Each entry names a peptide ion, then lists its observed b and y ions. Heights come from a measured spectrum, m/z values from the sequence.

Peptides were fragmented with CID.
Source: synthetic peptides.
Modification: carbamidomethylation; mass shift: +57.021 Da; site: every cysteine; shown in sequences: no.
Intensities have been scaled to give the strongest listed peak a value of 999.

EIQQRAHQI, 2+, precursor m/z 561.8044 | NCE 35
234.632 : 3 "y4^2+";
243.134 : 100 "b2";
260.160 : 104 "y2";
371.193 : 11 "b3";
376.712 : 6 "y6^2+";
397.219 : 72 "y3";
432.228 : 182 "b7^2+";
440.741 : 265 "y7^2+";
468.257 : 54 "y4";
496.257 : 999 "b8^2+";
497.283 : 139 "y8^2+";
499.251 : 11 "b4";
624.358 : 44 "y5";
655.352 : 51 "b5";
726.389 : 133 "b6";
752.416 : 54 "y6";
863.448 : 330 "b7";
880.475 : 50 "y7";
991.507 : 3 "b8"

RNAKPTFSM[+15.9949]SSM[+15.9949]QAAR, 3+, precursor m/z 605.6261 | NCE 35
171.598 : 21 "b3^2+";
175.119 : 79 "y1";
223.130 : 5 "y4^2+";
246.156 : 86 "y2";
271.151 : 90 "b2";
284.172 : 68 "b5^2+";
296.647 : 24 "y5^2+";
317.193 : 161 "y3";
334.696 : 184 "b6^2+";
340.163 : 65 "y6^2+";
342.188 : 163 "b3";
383.679 : 64 "y7^2+";
408.230 : 222 "b7^2+";
445.252 : 261 "y4";
451.746 : 282 "b8^2+";
457.197 : 137 "y8^2+";
470.283 : 623 "b4";
500.713 : 129 "y9^2+";
525.263 : 392 "b9^2+";
567.336 : 221 "b5";
568.779 : 449 "b10^2+";
574.247 : 697 "y10^2+";
592.287 : 367 "y5";
612.296 : 32 "b11^2+";
624.771 : 88 "y11^2+";
668.384 : 131 "b6";
673.297 : 477 "y12^2+";
679.319 : 565 "y6";
685.813 : 203 "b12^2+";
737.345 : 324 "y13^2+";
749.842 : 164 "b13^2+";
766.351 : 999 "y7";
772.863 : 127 "y14^2+";
785.361 : 159 "b14^2+";
815.452 : 511 "b7";
820.880 : 212 "b15^2+";
829.885 : 87 "y15^2+";
902.484 : 161 "b8";
913.387 : 211 "y8";
1000.419 : 269 "y9";
1049.520 : 31 "b9";
1147.487 : 79 "y10";
1248.535 : 11 "y11";
1345.588 : 18 "y12";
1370.619 : 3 "b12"

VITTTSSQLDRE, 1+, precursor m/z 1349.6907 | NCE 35
415.255 : 4 "b4";
419.188 : 21 "y3";
516.303 : 16 "b5";
532.273 : 44 "y4";
603.335 : 14 "b6";
660.331 : 61 "y5";
690.367 : 7 "b7";
747.363 : 116 "y6";
818.425 : 56 "b8";
834.395 : 203 "y7";
931.509 : 82 "b9";
935.443 : 147 "y8";
1036.491 : 157 "y9";
1046.536 : 63 "b10";
1137.538 : 89 "y10";
1202.638 : 999 "b11";
1250.622 : 28 "y11"

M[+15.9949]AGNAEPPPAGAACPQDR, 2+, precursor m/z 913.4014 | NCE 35
290.146 : 9 "y2";
390.144 : 23 "b4";
461.181 : 52 "b5";
515.257 : 119 "y4";
521.740 : 8 "y10^2+";
590.224 : 228 "b6";
618.793 : 146 "y12^2+";
675.288 : 48 "y5";
687.277 : 9 "b7";
746.325 : 61 "y6";
775.854 : 19 "y15^2+";
784.329 : 17 "b8";
804.365 : 35 "y16^2+";
817.362 : 44 "y7";
874.384 : 32 "y8";
881.382 : 88 "b9";
952.419 : 14 "b10";
1042.474 : 17 "y10";
1139.526 : 32 "y11";
1151.515 : 60 "b13";
1236.579 : 999 "y12";
1311.546 : 132 "b14";
1365.622 : 78 "y13";
1408.598 : 7 "b15";
1436.659 : 15 "y14";
1536.657 : 9 "b16";
1550.702 : 3 "y15";
1651.684 : 34 "b17"